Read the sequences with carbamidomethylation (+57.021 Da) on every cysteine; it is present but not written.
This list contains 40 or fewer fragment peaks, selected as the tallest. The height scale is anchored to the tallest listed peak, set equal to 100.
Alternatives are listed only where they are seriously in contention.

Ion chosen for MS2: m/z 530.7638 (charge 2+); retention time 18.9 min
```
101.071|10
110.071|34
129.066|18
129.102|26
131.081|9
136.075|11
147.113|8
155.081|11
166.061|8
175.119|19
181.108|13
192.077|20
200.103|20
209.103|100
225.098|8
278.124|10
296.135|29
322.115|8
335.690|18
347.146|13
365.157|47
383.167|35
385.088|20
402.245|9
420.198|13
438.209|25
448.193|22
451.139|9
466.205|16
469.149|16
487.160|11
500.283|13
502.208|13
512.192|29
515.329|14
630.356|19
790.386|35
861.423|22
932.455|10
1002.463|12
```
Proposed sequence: GAAACDLVQR
Assignment confidence: very high, 99%
PTMs: only the fixed ones
Formula: C42H73N15O15S
Monoisotopic mass: 1059.5131 Da
Error: -0.1 ppm
Share of listed intensity explained: 22%
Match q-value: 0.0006
Source protein: Aldehyde dehydrogenase family 16 member A1 (ALDH16A1, Q8IZ83)
Residues: 346-355
Neutral mass: 1059.513 Da
Order taken from the database: G1-A2, V8-Q9
Fragment matches:
- 101.071: a2
- 129.066: b2
- 175.119: y1
- 200.103: b3
- 402.245: y3
- 515.329: y4
- 630.356: y5
- 790.386: y6
- 861.423: y7
- 932.455: y8

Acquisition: The specimen is from Homo sapiens. Recorded for this sample: material: right atrium biopsy; clinical group: mitral valve regurgitation; fraction: 7. Protease for the digest: trypsin. Mass spectrometer: Q Exactive. Fragmentation method: HCD.